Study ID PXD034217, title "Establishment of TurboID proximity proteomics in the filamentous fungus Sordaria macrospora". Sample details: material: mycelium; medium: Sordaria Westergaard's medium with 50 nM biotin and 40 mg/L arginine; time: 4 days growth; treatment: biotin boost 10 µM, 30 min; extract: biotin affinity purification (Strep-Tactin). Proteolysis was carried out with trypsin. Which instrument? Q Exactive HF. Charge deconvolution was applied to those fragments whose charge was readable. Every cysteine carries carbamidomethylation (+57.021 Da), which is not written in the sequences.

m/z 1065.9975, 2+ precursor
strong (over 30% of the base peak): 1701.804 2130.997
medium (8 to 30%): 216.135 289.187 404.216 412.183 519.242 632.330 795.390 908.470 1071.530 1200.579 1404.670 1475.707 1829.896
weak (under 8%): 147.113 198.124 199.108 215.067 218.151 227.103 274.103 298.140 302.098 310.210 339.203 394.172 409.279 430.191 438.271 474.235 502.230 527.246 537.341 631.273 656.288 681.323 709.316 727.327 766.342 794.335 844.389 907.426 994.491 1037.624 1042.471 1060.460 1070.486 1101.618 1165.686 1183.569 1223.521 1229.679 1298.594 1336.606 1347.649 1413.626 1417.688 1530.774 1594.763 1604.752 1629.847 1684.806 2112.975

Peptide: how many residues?
Residues: 19.

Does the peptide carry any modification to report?
Modified: yes (formylation on the N-terminus).

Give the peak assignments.
147.113 [y1 +K] | 218.151 [y2 +A] | 289.187 [y3 +A] | 404.216 [y4 +D] | 519.242 [y5 +D] | 632.330 [y6 +L] | 795.390 [y7 +Y] | 908.470 [y8 +L] | 1071.530 [y9 +Y] | 1200.579 [y10 +E] | 1347.649 [y11 +F] | 1404.670 [y12 +G] | 1475.707 [y13 +A] | 1604.752 [y14 +E] | 1701.804 [y15 +P] | 1829.896 [y16 +K] | 994.491 [y18²⁺ +AS] | 215.067 [b2 +(+27.99)-DA] | 302.098 [b3 +S] | 430.191 [b4 +K] | 527.246 [b5 +P] | 656.288 [b6 +E] | 727.327 [b7 +A] | 1060.460 [b10 +GFE] | 1223.521 [b11 +Y] | 1336.606 [b12 +L] | 412.183 [b4-H2O] | 709.316 [b7-H2O] | 766.342 [b8-H2O] | 274.103 [a3] | 2130.997 [precursor] | 198.124 [int(SK-H2O)] | 199.108 [int(PE-CO)] | 216.135 [int(SK)] | 227.103 [int(PE)] | 298.140 [int(PEA)] | 502.230 [int(PEAGF)] | 631.273 [int(PEAGFE)]

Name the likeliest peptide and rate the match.
#1 (+27.99)-DASKPEAGFEYLYLDDAAK: probable

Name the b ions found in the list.
b2, b3, b4, b5, b6, b7, b10, b11 and b12.

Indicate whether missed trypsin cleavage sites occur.
No, none.

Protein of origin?
Biotin carboxylase (SMACR_09567, A0A8S8ZG96), residues 1673 to 1691.

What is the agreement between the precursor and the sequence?
Expected m/z 1065.9969; deviation +0.5 ppm.